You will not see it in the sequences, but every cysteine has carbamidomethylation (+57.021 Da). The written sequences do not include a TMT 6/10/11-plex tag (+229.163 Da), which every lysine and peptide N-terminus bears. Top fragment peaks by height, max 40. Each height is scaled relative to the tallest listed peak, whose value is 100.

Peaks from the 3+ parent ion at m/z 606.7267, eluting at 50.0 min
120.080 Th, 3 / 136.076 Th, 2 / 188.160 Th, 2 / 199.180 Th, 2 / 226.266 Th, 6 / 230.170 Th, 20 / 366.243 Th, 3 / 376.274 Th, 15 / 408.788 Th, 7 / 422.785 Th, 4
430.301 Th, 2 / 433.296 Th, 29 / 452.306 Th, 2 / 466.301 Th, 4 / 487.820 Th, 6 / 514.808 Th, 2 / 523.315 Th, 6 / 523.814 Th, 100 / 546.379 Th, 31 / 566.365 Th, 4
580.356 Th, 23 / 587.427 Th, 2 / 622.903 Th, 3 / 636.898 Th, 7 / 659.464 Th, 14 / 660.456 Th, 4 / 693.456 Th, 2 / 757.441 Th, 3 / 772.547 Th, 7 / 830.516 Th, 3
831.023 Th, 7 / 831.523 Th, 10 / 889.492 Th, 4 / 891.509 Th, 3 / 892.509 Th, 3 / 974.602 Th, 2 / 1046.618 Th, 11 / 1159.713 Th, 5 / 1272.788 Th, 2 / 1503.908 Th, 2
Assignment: KSGLSDIILGK (confident, 99%)
Modifications: only the fixed ones
Theoretical neutral mass: 1817.1595 Da
Error: -0.7 ppm
Explained intensity: 77%
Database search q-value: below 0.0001
From protein: Epidermal growth factor receptor substrate 15-like 1 (EPS15L1, Q9UBC2)
Neutral mass: 1817.158 Da
Residues the ladder does not order: S2-G3
Labelled peaks: 376.274 -> y1 | 433.296 -> y2 | 546.379 -> y3 | 659.464 -> y4 | 772.547 -> y5 | 974.602 -> y7 | 587.427 -> b1 | 366.243 -> b3++ | 422.785 -> b4++ | 466.301 -> b5++ | 1046.618 -> b6 | 523.814 -> b6++ | 1159.713 -> b7 | 580.356 -> b7++ | 1272.788 -> b8 | 636.898 -> b8++ | 514.808 -> b6-H2O++ | 230.170 -> cleaved tag

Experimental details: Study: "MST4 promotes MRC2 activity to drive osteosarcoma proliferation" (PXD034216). The biological material was derived from Homo sapiens. Protease used: trypsin. Spectra were recorded on Orbitrap Fusion using HCD fragmentation.